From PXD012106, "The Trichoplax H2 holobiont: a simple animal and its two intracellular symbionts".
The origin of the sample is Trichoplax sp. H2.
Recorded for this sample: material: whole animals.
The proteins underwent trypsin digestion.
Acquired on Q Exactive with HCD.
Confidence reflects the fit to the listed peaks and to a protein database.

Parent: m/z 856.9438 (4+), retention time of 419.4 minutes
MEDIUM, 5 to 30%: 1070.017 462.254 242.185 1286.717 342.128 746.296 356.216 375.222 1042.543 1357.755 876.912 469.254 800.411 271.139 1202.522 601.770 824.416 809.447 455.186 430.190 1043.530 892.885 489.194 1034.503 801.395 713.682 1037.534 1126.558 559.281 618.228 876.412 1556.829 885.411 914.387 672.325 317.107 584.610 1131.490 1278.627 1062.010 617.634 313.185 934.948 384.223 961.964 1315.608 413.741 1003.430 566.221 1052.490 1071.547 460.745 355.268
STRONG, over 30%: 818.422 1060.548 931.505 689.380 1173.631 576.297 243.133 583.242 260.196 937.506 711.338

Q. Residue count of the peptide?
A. Its length is 30 residues.

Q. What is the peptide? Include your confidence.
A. ILKPNNEQPDEFEQSVAQAILELELNSDLK
Certainty: firm

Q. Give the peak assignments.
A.
242.185	y2-H2O
243.133	int(LE)
260.196	y2
271.139	int(AQA)
313.185	int(QAI)
317.107	int(NSD)
342.128	int(PDE)
355.268	b3
356.216	int(ILE)
375.222	y3
384.223	int(AQAI)
430.190	int(LNSD)
455.186	int(PNNE)
460.745	b8-NH3++
462.254	y4
469.254	b8++
489.194	int(PDEF)
576.297	y5
583.242	int(PNNEQ)
689.380	y6
746.296	int(PDEFEQ)
800.411	y7-H2O
801.395	y7-NH3
809.447	b7
818.422	y7
876.412	b15-H2O++
876.912	b15-NH3++
885.411	b15++
931.505	y8
934.948	b16++
937.506	b8
961.964	b17-NH3++
1034.503	b18++
1042.543	y9-H2O
1043.530	y9-NH3
1060.548	y9
1070.017	b19++
1126.558	b20++
1173.631	y10
1278.627	b11
1286.717	y11
1357.755	y12

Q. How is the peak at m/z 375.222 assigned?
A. m/z 375.222 is due to y3, that is, the last 3 residues (DLK), charge 1+.

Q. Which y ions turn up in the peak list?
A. y2, y3, y4, y5, y6, y7, y8, y9, y10, y11 and y12.

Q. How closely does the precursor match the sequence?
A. Calculated m/z: 856.9425; error: +1.5 ppm.

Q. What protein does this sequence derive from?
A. 40S ribosomal protein S7 (TRIADDRAFT_63335, B3S2P5, Trichoplax adhaerens), residues 8 to 37; number of other genes with the same peptide: 1.